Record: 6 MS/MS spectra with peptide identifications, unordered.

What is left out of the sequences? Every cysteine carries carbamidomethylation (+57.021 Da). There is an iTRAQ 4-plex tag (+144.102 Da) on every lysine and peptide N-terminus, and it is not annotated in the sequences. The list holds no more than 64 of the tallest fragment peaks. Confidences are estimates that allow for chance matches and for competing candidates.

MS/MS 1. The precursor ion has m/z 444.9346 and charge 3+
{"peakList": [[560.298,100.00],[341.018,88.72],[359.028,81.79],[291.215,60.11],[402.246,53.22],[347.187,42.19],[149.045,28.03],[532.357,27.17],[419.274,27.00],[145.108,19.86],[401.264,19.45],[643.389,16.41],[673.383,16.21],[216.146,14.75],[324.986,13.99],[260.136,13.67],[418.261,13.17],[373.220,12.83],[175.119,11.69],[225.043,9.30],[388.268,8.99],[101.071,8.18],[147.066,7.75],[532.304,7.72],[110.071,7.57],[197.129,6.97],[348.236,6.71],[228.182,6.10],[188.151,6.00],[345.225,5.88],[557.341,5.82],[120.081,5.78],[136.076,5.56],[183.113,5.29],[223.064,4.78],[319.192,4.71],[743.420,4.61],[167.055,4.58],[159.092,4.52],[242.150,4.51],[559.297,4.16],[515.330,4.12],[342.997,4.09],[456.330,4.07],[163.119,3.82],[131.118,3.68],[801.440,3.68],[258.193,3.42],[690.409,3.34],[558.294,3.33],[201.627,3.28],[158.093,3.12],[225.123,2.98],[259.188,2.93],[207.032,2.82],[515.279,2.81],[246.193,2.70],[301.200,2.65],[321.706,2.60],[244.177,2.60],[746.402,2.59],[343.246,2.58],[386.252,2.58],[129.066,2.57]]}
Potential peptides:
* AMVNLQIQK [firm]
Modifications: only the fixed ones; Calculated mass: 1331.7839 Da; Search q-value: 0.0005; Precursor neutral mass: 1331.782 Da
Peak identities: 101.07 is Q immonium | 145.11 is intact tag | 188.15 is a_1 | 201.63 is y_2-NH3(2+) | 216.15 is b_1 | 242.15 is int. LQ | 291.22 is y_1 | 319.19 is a_2 | 347.19 is b_2 | 373.22 is y_8(3+) | 401.26 is y_2-H2O | 402.25 is y_2-NH3 | 418.26 is a_3 | 419.27 is y_2 | 515.33 is y_3-NH3 | 532.30 is a_4 | 532.36 is y_3 | 560.30 is b_4 | 643.39 is y_4-NH3 | 673.38 is b_5 | 801.44 is b_6

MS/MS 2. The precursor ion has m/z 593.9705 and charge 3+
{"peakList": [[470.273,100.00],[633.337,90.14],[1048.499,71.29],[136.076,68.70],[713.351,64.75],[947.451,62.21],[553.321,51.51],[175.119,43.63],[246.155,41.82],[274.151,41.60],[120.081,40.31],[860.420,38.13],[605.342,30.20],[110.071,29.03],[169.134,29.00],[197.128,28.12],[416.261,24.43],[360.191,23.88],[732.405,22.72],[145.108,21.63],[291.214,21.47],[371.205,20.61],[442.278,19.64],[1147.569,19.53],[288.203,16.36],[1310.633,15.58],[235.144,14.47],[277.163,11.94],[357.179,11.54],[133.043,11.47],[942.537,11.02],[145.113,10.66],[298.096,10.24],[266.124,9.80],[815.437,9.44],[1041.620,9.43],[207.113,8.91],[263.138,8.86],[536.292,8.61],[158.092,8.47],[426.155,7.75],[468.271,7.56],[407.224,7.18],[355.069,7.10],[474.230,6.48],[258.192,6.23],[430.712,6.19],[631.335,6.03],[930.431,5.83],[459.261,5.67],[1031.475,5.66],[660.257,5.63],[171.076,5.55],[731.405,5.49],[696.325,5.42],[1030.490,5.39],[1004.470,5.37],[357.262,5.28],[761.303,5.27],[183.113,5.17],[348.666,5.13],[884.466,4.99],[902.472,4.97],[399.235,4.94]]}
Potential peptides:
* EPVYVTSFCHQLR [firm]
Modifications: only the fixed ones; Calculated mass: 1778.8896 Da; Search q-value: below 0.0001; Precursor neutral mass: 1778.890 Da
Peak identities: 110.07 is H immonium | 120.08 is F immonium | 133.04 is C(cam) immonium | 136.08 is Y immonium | 145.11 is intact tag | 158.09 is y_1-NH3 | 169.13 is int. PV-CO | 175.12 is y_1 | 197.13 is int. PV | 235.14 is int. VY-CO | 246.16 is a_1 | 263.14 is int. VY | 266.12 is int. HQ | 274.15 is b_1 | 277.16 is y_4(2+) | 288.20 is y_2 | 298.10 is int. CH | 348.67 is y_5-NH3(2+) | 357.18 is y_5(2+) | 360.19 is int. PVY | 371.21 is b_2 | 399.24 is y_3-NH3 | 416.26 is y_3 | 426.16 is int. CHQ | 430.71 is y_6(2+) | 442.28 is a_3 | 459.26 is int. PVYV | 470.27 is b_3 | 474.23 is y_7(2+) | 536.29 is y_4-NH3 | 553.32 is y_4 | 605.34 is a_4 | 633.34 is b_4 | 696.33 is y_5-NH3 | 713.35 is y_5 | 732.41 is b_5 | 815.44 is b_6-H2O | 860.42 is y_6 | 902.47 is b_7-H2O | 930.43 is y_7-NH3 | 947.45 is y_7 | 1030.49 is y_8-H2O | 1031.48 is y_8-NH3 | 1048.50 is y_8 | 1147.57 is y_9 | 1310.63 is y_10

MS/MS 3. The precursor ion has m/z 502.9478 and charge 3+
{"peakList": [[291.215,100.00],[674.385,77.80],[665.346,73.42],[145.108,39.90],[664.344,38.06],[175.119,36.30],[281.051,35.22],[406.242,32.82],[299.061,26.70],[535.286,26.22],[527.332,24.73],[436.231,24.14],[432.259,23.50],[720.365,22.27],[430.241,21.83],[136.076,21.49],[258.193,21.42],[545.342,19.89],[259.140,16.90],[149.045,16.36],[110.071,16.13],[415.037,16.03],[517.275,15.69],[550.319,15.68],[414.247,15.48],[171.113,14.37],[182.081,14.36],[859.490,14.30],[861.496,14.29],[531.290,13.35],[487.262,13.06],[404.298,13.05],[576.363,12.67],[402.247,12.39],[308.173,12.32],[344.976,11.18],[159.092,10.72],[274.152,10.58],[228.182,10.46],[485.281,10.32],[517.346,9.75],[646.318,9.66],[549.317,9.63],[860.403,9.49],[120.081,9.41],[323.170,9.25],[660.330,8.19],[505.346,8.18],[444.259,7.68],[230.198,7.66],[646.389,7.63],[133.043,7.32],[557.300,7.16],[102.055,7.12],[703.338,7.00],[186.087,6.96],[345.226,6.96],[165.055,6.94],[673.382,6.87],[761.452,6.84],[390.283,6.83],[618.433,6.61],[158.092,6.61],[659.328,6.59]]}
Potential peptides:
* LSSLEIGQEDK [firm]
Modifications: only the fixed ones; Calculated mass: 1505.8181 Da; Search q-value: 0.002; Precursor neutral mass: 1505.822 Da
Peak identities: 102.06 is E immonium | 145.11 is intact tag | 230.20 is a_1 | 258.19 is b_1 | 259.14 is y_3-H2O(2+) | 291.22 is y_1 | 323.17 is y_4-H2O(2+) | 345.23 is b_2 | 406.24 is y_2 | 414.25 is b_3-H2O | 432.26 is b_3 | 517.28 is y_3-H2O | 517.35 is a_4 | 527.33 is b_4-H2O | 535.29 is y_3 | 545.34 is b_4 | 646.32 is y_4-NH3 | 646.39 is a_5 | 674.39 is b_5 | 703.34 is y_5-NH3 | 720.37 is y_5

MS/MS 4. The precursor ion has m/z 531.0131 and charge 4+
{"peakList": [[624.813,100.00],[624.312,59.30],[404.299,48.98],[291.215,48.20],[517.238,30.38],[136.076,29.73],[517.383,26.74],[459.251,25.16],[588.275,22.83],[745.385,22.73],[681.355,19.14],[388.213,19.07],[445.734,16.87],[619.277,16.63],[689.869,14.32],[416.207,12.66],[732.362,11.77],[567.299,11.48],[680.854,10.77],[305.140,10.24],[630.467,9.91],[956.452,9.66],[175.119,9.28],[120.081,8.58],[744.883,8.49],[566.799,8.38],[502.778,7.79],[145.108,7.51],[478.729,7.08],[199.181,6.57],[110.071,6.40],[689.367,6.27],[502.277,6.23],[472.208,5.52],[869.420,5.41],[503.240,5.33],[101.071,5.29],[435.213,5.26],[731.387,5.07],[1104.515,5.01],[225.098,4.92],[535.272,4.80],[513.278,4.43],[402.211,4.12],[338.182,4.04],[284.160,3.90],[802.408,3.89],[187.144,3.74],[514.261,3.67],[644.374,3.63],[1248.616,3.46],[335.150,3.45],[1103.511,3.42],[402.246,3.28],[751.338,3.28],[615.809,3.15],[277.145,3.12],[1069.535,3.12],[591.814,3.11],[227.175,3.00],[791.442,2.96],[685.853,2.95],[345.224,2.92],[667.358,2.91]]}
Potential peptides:
* EQDAYSTLLSHIFHCR [firm]
Modifications: only the fixed ones; Calculated mass: 2120.0231 Da; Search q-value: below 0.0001; Precursor neutral mass: 2120.023 Da
Peak identities: 101.07 is Q immonium | 110.07 is H immonium | 120.08 is F immonium | 136.08 is Y immonium | 145.11 is intact tag | 175.12 is y_1 | 335.15 is y_2 | 338.18 is int. LSH | 402.21 is b_2 | 435.21 is y_6(2+) | 472.21 is y_3 | 478.73 is y_7(2+) | 517.24 is b_3 | 535.27 is y_8(2+) | 588.28 is b_4 | 591.81 is y_9(2+) | 619.28 is y_4 | 685.85 is y_11(2+) | 732.36 is y_5 | 751.34 is b_5 | 869.42 is y_6 | 956.45 is y_7 | 1069.54 is y_8

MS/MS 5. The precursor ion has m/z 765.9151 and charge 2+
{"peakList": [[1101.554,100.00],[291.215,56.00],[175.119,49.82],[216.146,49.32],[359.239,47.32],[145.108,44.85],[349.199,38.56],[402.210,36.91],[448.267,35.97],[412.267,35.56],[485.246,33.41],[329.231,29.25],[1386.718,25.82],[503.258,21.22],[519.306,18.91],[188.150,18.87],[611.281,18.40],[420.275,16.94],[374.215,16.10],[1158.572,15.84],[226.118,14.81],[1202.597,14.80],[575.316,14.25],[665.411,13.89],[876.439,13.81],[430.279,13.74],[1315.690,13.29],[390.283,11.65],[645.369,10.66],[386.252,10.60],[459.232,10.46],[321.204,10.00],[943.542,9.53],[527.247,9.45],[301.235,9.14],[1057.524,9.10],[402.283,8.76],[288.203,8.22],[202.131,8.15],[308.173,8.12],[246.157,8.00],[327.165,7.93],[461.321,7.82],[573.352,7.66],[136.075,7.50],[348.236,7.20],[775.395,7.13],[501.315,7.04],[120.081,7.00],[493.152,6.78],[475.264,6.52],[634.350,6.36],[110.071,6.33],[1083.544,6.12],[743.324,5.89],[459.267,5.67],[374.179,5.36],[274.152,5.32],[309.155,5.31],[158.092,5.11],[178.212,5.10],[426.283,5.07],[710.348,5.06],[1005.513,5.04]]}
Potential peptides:
* ALTPQTAETDAIR [firm]
Modifications: only the fixed ones; Calculated mass: 1529.8171 Da; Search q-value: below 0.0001; Precursor neutral mass: 1529.816 Da
Peak identities: 145.11 is intact tag | 158.09 is y_1-NH3 | 175.12 is y_1 | 188.15 is a_1 | 216.15 is b_1 | 226.12 is int. PQ | 288.20 is y_2 | 301.24 is a_2 | 309.16 is int. TPQ-H2O | 327.17 is int. TPQ | 329.23 is b_2 | 359.24 is y_3 | 402.28 is a_3 | 412.27 is b_3-H2O | 430.28 is b_3 | 527.25 is int. PQTAE | 575.32 is y_5 | 775.40 is y_7 | 876.44 is y_8 | 1083.54 is y_10-H2O | 1101.55 is y_10 | 1202.60 is y_11 | 1315.69 is y_12

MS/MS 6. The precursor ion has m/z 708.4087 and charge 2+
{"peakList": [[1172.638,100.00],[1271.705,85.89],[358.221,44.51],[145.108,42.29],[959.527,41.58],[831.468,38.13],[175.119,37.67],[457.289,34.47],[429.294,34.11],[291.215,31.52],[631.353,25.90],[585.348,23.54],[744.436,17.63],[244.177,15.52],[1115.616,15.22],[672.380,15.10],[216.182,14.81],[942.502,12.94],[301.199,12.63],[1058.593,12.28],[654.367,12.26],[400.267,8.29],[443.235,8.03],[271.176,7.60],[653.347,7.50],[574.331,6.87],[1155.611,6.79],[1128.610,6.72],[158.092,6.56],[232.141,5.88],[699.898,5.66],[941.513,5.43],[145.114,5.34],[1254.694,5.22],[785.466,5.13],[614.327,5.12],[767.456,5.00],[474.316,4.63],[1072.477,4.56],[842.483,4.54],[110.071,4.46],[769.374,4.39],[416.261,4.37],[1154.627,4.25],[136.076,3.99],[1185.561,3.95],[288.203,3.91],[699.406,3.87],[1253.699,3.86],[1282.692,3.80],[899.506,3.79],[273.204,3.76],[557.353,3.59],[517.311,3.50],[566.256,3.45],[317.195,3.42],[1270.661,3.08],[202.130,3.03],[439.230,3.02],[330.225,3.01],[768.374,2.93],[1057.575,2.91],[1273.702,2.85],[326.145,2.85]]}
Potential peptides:
* VGGVQSLGGTGALR [firm]
Modifications: only the fixed ones; Calculated mass: 1414.8014 Da; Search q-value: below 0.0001; Precursor neutral mass: 1414.803 Da
Peak identities: 145.11 is intact tag | 158.09 is y_1-NH3 | 175.12 is y_1 | 216.18 is a_1 | 244.18 is b_1 | 271.18 is y_2-NH3 | 273.20 is a_2 | 288.20 is y_2 | 301.20 is b_2 | 330.23 is a_3 | 358.22 is b_3 | 416.26 is y_4 | 429.29 is a_4 | 457.29 is b_4 | 517.31 is y_5 | 557.35 is a_5 | 574.33 is y_6 | 585.35 is b_5 | 614.33 is y_7-NH3 | 631.35 is y_7 | 654.37 is b_6-H2O | 672.38 is b_6 | 699.41 is prec-H2O(2+) | 699.90 is prec-NH3(2+) | 744.44 is y_8 | 767.46 is b_7-H2O | 785.47 is b_7 | 831.47 is y_9 | 842.48 is b_8 | 899.51 is b_9 | 941.51 is y_10-H2O | 942.50 is y_10-NH3 | 959.53 is y_10 | 1057.58 is b_11 | 1058.59 is y_11 | 1115.62 is y_12 | 1128.61 is b_12 | 1154.63 is y_13-H2O | 1155.61 is y_13-NH3 | 1172.64 is y_13

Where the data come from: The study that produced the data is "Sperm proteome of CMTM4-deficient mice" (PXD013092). Species sampled: Mus musculus. Sample details: material: sperm; itraq mix: Cmtm4 knockout and wild type. Digestion: trypsin. Mass spectrometer used: Q Exactive.